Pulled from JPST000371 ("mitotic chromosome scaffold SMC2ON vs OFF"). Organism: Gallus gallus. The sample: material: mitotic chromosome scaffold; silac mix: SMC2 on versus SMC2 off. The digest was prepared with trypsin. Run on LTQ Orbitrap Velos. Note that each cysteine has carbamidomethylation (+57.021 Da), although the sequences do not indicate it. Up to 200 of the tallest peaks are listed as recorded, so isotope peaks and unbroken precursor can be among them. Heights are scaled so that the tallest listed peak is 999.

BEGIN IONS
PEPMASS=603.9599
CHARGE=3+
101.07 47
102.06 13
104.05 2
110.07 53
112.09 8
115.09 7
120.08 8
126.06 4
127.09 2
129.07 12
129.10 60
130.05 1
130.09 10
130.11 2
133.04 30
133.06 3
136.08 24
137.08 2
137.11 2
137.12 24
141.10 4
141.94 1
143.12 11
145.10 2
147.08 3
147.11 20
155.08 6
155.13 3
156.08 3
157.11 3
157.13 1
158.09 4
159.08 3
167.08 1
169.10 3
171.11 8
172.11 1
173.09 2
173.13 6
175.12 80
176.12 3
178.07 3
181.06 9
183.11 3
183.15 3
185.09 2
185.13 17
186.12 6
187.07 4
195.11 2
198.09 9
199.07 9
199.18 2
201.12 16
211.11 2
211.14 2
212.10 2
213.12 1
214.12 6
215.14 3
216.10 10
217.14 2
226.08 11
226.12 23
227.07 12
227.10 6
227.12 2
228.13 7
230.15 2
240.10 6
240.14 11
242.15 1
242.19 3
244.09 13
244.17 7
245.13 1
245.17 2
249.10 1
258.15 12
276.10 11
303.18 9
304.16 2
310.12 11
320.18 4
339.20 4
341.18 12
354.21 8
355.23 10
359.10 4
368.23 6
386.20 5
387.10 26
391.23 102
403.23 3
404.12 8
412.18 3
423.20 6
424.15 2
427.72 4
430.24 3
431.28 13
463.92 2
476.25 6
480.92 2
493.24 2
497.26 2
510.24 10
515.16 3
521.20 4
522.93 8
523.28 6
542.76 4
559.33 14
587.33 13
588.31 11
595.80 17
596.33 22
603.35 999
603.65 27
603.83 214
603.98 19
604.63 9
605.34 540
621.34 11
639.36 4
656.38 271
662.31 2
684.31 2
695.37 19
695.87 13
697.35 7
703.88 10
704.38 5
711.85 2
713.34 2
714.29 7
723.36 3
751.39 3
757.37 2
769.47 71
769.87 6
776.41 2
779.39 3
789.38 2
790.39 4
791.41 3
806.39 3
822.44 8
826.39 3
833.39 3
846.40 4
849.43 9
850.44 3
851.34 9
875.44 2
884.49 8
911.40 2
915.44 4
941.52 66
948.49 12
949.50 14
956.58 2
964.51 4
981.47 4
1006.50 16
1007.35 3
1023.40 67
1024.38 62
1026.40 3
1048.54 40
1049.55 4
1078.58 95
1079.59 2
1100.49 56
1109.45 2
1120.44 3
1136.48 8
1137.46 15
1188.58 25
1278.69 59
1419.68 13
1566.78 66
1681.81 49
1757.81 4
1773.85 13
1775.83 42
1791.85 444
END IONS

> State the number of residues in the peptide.
Peptide length = 15 residues.

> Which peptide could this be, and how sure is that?
QDCQSLHGDIPQKQR (99%)

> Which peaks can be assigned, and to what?
m/z 656.38: y5
m/z 1078.58: y9
m/z 175.12: y1
m/z 769.47: y6
m/z 1023.40: b9-H2O
m/z 941.52: y8
m/z 1566.78: y13
m/z 1024.38: b9-NH3
m/z 1278.69: y11
m/z 110.07: imm H
m/z 1681.81: y14
m/z 101.07: a1
m/z 133.04: imm C(cam)
m/z 387.10: b3-NH3
m/z 226.12: int PQ
m/z 596.33: y10²⁺
m/z 201.12: int SL
m/z 1137.46: b10-NH3
m/z 559.33: y4
m/z 244.09: b2
m/z 431.28: y3
m/z 587.33: y10-H2O²⁺
m/z 227.07: b2-NH3
m/z 226.08: b2-H2O
m/z 310.12: int HGD
m/z 703.88: y12²⁺
m/z 216.10: a2
m/z 303.18: y2
m/z 851.34: b7-H2O
m/z 1136.48: b10-H2O
m/z 522.93: y13³⁺
m/z 354.21: int PQK
m/z 404.12: b3
m/z 112.09: imm R-NH3
m/z 884.49: y7
m/z 714.29: b6-H2O
m/z 173.13: int SL-CO
m/z 423.20: int LHGD
m/z 704.38: y12²⁺+i
m/z 639.36: y5-NH3
m/z 158.09: y1-NH3
m/z 320.18: y5-NH3²⁺
m/z 339.20: int IPQ
m/z 521.20: b9²⁺
m/z 183.15: int IP-CO
m/z 176.12: y1+i
m/z 157.11: y1-H2O
m/z 515.16: b4-NH3
m/z 183.11: int SL-H2O
m/z 227.12: int PQ+i
m/z 1079.59: y9+i
m/z 211.14: int IP